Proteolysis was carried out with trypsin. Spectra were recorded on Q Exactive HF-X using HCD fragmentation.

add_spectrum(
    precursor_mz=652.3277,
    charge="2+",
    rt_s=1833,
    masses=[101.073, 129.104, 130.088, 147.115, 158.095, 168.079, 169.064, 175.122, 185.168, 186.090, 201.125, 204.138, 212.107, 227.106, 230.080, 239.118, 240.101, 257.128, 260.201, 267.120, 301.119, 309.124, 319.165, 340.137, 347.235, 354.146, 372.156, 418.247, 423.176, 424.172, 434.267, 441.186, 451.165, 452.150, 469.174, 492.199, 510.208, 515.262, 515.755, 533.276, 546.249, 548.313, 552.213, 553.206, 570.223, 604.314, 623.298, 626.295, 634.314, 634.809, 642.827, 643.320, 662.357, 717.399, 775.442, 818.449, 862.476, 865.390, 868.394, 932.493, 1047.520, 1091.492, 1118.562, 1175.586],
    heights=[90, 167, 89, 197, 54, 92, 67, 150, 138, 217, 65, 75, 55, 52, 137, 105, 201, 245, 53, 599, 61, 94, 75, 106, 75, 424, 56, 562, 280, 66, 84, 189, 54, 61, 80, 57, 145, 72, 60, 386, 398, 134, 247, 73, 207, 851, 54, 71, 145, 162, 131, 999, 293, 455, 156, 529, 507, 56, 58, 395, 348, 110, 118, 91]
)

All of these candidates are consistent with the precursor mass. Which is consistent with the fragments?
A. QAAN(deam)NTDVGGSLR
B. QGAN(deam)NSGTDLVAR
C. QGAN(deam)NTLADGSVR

Pick C, QGAN(deam)NTLADGSVR. Compare the matched b and y ions: 2 for A, 9 for B and 13 for C.

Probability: 0.99
Peak labels:
- precursor-H2O++, 643.320
- y6, 604.314
- y4, 418.247
- y8, 818.449
- y7, 717.399
- b4-H2O, 354.146
- y9, 932.493
- y5, 533.276
- y10, 1047.520
- b3, 257.128
- b2, 186.090
- b6-NH3, 570.223
- b3-NH3, 240.101
- y1, 175.122
- int N(deam)N, 230.080
- y11, 1118.562
- b3-H2O, 239.118
- b2-H2O, 168.079
- y12, 1175.586
- a1, 101.073
- b5-NH3, 469.174
- y5-H2O, 515.262
- b2-NH3, 169.064
- int AN(deam)N, 301.119
- y10-NH3++, 515.755
- b9-H2O, 868.394
- b4, 372.156
- a2, 158.095